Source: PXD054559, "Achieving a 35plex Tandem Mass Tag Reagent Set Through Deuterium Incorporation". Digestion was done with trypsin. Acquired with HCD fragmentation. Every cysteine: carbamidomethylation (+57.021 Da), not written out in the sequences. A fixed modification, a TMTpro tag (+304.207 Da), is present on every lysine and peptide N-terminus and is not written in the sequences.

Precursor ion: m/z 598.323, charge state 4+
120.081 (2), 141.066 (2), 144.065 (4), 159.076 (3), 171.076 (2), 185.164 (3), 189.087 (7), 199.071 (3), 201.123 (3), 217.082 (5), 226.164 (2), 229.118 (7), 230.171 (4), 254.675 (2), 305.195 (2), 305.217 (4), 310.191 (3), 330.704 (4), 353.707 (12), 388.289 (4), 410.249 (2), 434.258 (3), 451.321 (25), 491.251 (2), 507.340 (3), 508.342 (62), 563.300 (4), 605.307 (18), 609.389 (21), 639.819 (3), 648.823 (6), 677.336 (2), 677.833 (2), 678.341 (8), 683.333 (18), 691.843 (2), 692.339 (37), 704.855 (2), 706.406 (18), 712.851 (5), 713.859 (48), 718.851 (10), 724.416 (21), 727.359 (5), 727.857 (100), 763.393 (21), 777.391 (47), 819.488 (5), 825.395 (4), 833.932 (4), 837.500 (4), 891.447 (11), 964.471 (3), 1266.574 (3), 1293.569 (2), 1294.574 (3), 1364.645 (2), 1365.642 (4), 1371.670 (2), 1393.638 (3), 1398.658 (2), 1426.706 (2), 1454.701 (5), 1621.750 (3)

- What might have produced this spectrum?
  EEFDRLDSSAVLDTGK [confident]

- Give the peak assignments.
  b10++ 727.857, y2 508.342, b11++ 777.391, b9++ 692.339, y1 451.321, y4 724.416, y3 609.389, y4-H2O 706.406, b7++ 605.307, b9-H2O++ 683.333, y4-H2O++ 353.707, b13++ 891.447, b10-H2O++ 718.851, internal LD 229.118, internal DT-CO 189.087, b8++ 648.823, b10 1454.701, internal DT 217.082, y5-H2O 819.488, b4 825.395, cleaved tag 305.217, b12++ 833.932, b2 563.300, y5 837.500, internal LD-CO 201.123, b8-H2O++ 639.819, internal SA 159.076, internal DT-H2O 199.071, b5-NH3 964.471, b1 434.258, b5++ 491.251, a10 1426.706, Imm-F 120.081, internal SA-H2O 141.066, y5-H2O++ 410.249, y3++ 305.195, y2++ 254.675, y1++ 226.164

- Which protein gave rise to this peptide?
  Leucine-rich PPR motif-containing protein, mitochondrial (LRPPRC, P42704), residues 735 to 750.